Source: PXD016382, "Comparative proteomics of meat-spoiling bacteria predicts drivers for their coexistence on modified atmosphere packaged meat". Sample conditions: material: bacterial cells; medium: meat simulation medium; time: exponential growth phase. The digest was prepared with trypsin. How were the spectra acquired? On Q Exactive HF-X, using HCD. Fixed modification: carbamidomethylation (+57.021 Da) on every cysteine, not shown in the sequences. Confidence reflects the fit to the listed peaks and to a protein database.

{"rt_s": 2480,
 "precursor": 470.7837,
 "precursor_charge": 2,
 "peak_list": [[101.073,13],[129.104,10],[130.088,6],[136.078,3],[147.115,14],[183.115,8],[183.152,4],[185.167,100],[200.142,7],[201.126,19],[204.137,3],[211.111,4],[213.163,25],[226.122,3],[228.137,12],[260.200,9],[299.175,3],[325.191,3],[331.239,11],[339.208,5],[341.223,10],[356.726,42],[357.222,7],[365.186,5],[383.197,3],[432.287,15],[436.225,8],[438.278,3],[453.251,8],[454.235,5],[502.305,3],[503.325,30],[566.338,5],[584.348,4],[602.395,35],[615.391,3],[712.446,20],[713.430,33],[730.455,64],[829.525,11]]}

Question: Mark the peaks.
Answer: 101.073 immonium Q | 129.104 y_1-H2O | 130.088 y_1-NH3 | 147.115 y_1 | 201.126 a_2 | 211.111 b_2-H2O | 356.726 y_6^2+ | 357.222 y_3-NH3 | 502.305 y_4 | 615.391 y_5 | 712.446 y_6

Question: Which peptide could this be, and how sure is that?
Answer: DLPLQVQK [0.98]

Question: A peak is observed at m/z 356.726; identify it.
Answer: m/z 356.726 represents y_6^2+, namely the last 6 residues (PLQVQK), charge 2+.

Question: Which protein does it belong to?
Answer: DNA translocase FtsK (MX635_03805, A0AAW8R980, Carnobacterium divergens), residues 331 to 338; it is shared, with other genes numbering 2.